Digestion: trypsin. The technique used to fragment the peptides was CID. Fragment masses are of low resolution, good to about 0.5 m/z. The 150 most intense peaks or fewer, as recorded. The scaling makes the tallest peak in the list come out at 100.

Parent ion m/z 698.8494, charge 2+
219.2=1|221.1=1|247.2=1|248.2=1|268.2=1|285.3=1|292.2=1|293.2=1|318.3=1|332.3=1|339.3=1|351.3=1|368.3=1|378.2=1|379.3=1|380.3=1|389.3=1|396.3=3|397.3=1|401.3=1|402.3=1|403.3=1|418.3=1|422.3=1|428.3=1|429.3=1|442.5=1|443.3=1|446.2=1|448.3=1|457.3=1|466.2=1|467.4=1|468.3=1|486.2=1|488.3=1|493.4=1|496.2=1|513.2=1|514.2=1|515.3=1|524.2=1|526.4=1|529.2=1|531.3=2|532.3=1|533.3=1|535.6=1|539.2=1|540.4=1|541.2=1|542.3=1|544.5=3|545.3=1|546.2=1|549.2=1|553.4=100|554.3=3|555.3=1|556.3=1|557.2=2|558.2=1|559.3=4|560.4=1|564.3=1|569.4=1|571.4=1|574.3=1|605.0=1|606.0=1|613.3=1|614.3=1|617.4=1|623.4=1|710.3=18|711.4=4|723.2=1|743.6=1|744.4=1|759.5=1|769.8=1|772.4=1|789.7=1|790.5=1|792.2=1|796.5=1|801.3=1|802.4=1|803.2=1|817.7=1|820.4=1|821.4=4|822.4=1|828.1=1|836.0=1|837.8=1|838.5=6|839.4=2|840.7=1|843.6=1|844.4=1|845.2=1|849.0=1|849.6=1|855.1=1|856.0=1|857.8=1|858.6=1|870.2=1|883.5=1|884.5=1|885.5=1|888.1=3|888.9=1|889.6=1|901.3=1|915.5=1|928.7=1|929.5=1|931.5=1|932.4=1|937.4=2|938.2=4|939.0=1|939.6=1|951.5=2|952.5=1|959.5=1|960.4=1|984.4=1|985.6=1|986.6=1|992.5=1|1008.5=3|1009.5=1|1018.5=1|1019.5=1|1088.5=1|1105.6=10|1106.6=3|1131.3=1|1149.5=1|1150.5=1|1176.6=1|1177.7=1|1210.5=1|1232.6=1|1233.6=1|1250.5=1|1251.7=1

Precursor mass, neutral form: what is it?
1395.684 Da, which is the difference m/z − 1.00728 multiplied by 2.

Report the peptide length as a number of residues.
Residues: 13.

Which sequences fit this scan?
YGAPGLQPFSMTK, very strong

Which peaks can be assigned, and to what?
m/z 553.4: y10²⁺
m/z 710.3: y6
m/z 1105.6: y10
m/z 838.5: y7
m/z 711.4: y6 13C
m/z 559.3: b6
m/z 821.4: y7-NH3
m/z 1106.6: y10 13C
m/z 1008.5: y9
m/z 544.5: y10-H2O²⁺
m/z 951.5: y8
m/z 839.4: y7 13C
m/z 1009.5: y9 13C
m/z 822.4: y7-NH3 13C
m/z 952.5: y8 13C
m/z 560.4: b6 13C

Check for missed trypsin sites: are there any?
No, none.

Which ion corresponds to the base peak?
You are looking at y10²⁺ at m/z 553.4, which corresponds to the last 10 residues (PGLQPFSMTK), charge 2+.

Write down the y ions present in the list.
y6, y7, y8, y9 and y10.